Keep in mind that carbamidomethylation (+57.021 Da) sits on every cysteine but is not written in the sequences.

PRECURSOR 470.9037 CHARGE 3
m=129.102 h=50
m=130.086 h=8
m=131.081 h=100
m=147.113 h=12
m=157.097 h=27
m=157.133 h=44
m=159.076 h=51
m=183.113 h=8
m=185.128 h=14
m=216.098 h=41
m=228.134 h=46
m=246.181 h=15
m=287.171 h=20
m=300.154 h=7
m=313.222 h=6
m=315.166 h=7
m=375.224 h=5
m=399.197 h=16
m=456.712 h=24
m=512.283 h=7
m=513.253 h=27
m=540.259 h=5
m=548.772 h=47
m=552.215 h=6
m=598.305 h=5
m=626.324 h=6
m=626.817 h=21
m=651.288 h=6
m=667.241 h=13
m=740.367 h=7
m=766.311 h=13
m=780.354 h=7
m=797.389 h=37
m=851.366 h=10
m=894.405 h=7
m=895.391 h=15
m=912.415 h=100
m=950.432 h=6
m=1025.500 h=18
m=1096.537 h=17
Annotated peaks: y_1-H2O 129.102; y_1-NH3 130.086; a_2 131.081; y_1 147.113; internal GV 157.097; internal AI-CO 157.133; b_2 159.076; internal AI 185.128; b_3 216.098; internal AGV 228.134; y_2 246.181; a_4 287.171; internal AID 300.154; b_4 315.166; y_3 375.224; y_7 2+ 399.197; y_8 2+ 456.712; y_4 512.283; y_9 2+ 513.253; y_10-NH3 2+ 540.259; y_10 2+ 548.772; y_11 2+ 598.305; y_5 626.324; y_12 2+ 626.817; y_6 740.367; y_7 797.389; y_8-H2O 894.405; y_8-NH3 895.391; y_8 912.415; y_9 1025.500; y_10 1096.537
Top hit: SAGVAIDGNNHEVK - 99%
Mods: none
Elemental formula: C58H95N19O22
Backbone bonds with an ion: 12 of 13
Protein match: Glutamine--fructose-6-phosphate aminotransferase [isomerizing] 2 (GFPT2, O94808)
Protein positions: 37-50
Protein's organism: Homo sapiens

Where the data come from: Derived from Homo sapiens. These are HCD spectra.